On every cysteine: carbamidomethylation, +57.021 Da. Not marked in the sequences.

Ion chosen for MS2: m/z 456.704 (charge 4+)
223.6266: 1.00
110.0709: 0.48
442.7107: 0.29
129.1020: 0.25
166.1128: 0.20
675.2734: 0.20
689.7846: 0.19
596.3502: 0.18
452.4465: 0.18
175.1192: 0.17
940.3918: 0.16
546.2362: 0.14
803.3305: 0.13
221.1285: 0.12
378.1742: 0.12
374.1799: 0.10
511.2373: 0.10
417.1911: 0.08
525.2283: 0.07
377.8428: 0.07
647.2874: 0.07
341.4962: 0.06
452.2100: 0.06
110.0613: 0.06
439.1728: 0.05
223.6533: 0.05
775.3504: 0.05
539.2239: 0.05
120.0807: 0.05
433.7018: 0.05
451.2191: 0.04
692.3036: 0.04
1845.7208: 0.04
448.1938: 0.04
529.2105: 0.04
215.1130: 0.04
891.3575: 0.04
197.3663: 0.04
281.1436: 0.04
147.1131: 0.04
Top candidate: RMEEEQHHWDDRR (confidence 99%)
Chemical formula: C74H110N28O25S
Calculated mass: 1822.7918 Da
Bond coverage: 10 of 12
Residues the ladder does not order: R1-E3
Fragment matches:
223.6266 y3++
110.0709 immonium H
442.7107 y6++
166.1128 y2++
675.2734 b5
689.7846 b10++
452.4465 precursor-NH3++++
175.1192 y1
940.3918 b7
546.2362 b4
803.3305 b6
374.1799 y5++
511.2373 y7++
417.1911 b3
452.2100 precursor-H2O++++
439.1728 internal HWD
539.2239 b8++
433.7018 y6-H2O++
529.2105 b4-NH3
215.1130 y3-NH3++
281.1436 y4++

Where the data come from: The study covers Homo sapiens and Mus musculus. The sample: strain: C57BL/6; material: cerebellum; genotype: wild type; extract: whole tissue lysate (8 M urea); method: Orbitrap Exploris 480. Protease used: trypsin. Fragmentation mode: HCD.